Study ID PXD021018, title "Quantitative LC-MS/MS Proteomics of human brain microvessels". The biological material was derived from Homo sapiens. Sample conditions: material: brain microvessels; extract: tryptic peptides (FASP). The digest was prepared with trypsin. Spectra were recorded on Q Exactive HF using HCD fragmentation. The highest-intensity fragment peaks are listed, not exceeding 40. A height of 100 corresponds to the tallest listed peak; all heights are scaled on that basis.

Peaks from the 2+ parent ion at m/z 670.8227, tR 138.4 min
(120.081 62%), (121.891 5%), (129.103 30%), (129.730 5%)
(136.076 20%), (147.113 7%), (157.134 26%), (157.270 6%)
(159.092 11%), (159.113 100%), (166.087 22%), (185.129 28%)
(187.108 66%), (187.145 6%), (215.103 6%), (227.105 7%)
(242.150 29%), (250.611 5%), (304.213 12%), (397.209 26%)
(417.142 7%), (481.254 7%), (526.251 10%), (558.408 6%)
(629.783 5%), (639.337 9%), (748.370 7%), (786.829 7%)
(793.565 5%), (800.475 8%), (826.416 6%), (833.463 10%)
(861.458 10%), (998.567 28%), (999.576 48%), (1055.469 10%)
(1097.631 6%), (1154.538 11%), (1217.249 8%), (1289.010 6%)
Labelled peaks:
  129.103 y1-H2O
  136.076 imm. Y
  147.113 y1
  159.092 imm. W
  159.113 a2
  187.108 b2
  397.209 y3
  417.142 int(DDW)
  526.251 y4
  639.337 y5
  1055.469 y8
  1154.538 y9
Candidate sequences:
  SVVDDWIESYK [confident]
Molecular formula: C61H89N13O21
Backbone bonds with an ion: 6 of 10
Specificity: one end was not made by the enzyme
Order not fixed by the main ion series: S1-V2, D4-W6, S9-Y10